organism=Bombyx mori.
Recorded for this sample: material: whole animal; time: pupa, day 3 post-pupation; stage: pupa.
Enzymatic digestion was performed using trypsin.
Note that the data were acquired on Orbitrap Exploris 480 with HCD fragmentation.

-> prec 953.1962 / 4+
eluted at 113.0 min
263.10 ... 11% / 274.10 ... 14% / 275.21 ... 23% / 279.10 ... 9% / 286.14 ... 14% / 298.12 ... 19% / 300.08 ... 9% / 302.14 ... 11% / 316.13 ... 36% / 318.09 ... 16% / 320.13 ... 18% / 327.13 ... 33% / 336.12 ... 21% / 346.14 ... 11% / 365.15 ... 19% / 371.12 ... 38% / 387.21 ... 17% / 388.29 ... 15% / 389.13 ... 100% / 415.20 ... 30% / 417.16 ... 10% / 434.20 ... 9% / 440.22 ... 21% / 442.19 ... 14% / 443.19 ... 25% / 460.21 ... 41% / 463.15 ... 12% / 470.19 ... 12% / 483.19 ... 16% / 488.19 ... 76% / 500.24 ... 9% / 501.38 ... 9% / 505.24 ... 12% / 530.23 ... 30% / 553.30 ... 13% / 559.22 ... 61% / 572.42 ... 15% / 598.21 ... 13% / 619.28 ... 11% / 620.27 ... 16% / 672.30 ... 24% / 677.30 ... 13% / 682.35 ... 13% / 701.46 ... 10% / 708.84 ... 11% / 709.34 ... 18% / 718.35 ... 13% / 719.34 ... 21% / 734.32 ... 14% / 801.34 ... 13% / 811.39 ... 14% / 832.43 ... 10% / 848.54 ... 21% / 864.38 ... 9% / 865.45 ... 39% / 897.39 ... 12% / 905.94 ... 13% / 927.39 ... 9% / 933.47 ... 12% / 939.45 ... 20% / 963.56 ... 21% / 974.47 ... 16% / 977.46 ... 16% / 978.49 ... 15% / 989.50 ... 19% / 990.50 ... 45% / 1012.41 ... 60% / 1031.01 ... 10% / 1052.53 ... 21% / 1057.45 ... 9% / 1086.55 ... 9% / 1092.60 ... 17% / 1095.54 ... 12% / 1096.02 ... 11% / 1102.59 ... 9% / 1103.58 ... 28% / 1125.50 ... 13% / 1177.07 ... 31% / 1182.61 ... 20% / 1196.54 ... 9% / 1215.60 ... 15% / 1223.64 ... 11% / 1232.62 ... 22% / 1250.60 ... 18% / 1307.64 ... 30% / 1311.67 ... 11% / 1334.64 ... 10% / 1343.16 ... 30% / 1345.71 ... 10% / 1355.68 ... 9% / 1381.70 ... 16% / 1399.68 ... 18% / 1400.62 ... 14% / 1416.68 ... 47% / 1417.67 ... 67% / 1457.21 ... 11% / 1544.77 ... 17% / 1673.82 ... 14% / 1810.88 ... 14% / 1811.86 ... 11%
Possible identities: {"SPMVDFGYDIANFYEIHHEYGTMEDFEALLKK": "99%"}
Mods: none
Chemical formula: C175H249N39O53S2
Protein's organism: Bombyx mori
Neutral mass: 3808.756 Da
Ions assigned:
y2	275.21
b3-H2O	298.12
b3	316.13
internal DFG	320.13
internal GYD	336.12
a4	387.21
y3	388.29
b4	415.20
internal DFGY	483.19
y4	501.38
b5	530.23
y5	572.42
b6	677.30
y12-H2O²⁺	682.35
y6	701.46
b7	734.32
y7	848.54
b8	897.39
y15²⁺	905.94
y23³⁺	933.47
y8	963.56
y16²⁺	974.47
b9	1012.41
y17²⁺	1031.01
y9	1092.60
y18²⁺	1095.54
b10	1125.50
y19²⁺	1177.07
b11	1196.54
y10	1223.64
y20²⁺	1250.60
y21²⁺	1307.64
y22-NH3²⁺	1334.64
y22²⁺	1343.16
y12	1381.70
y23²⁺	1399.68
y24²⁺	1457.21
y13	1544.77
y14	1673.82
y15	1810.88